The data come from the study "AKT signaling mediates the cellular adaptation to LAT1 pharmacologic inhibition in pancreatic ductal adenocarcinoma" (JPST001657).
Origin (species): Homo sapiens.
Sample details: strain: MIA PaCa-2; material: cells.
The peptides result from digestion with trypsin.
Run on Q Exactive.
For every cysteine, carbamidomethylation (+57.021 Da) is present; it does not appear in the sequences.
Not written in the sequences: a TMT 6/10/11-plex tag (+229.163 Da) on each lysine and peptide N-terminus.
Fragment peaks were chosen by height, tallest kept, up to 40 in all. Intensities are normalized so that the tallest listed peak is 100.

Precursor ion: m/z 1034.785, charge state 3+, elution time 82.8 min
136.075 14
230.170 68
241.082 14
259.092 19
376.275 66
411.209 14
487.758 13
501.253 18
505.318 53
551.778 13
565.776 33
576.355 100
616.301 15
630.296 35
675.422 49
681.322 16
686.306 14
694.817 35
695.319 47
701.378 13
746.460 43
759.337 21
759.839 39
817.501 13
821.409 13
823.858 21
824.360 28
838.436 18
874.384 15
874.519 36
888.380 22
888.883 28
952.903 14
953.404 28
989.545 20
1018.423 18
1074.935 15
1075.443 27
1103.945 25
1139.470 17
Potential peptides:
#1 GREEHY(ph)EEEEEEEEDGAAVAEK (90%)
Mods: phosphorylation on Y6 | Elemental formula: C120[13C]8H195N30[15N]2O55P | Share of listed intensity explained: 50% | Backbone bonds with an ion: 10 of 21 | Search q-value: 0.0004 | From protein: Golgi integral membrane protein 4 (GOLIM4, O00461) | Protein positions: 668-689 | Taxon: Homo sapiens
Annotated peaks: 136.075 = Y immonium; 230.170 = whole tag; 241.082 = internal-EE-H2O; 259.092 = internal-EE; 376.275 = y(1); 411.209 = b(5)-NH3++; 505.318 = y(2); 576.355 = y(3); 675.422 = y(4); 701.378 = b(4); 746.460 = y(5); 817.501 = y(6); 821.409 = b(5)-NH3; 838.436 = b(5); 874.519 = y(7); 989.545 = y(8)